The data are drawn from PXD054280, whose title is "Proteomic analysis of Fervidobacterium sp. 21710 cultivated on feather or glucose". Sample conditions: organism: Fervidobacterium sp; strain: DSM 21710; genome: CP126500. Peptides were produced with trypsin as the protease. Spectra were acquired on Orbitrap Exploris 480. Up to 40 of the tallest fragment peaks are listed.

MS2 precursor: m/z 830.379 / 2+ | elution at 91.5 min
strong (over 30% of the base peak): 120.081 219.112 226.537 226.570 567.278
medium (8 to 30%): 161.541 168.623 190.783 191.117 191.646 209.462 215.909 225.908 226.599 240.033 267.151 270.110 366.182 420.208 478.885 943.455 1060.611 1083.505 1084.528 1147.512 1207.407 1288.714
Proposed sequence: FAFFGM(+15.99)GGYVFGTDK
Confidence: 90%
Lower-ranked matches: -
Calculated mass: 1658.7439 Da; Share of listed intensity explained: 46%; Specificity: one end was not made by the enzyme; Residues whose order the peaks leave open: F1-A2, G5-M6, G7-V10, G12-K15
Fragment annotation: 120.081 [immonium F], 191.117 [a(2)], 219.112 [b(2)], 366.182 [b(3)], 420.208 [y(4)], 567.278 [y(5)], 943.455 [y(9)], 1083.505 [y(11)-CH4SO], 1147.512 [y(11)]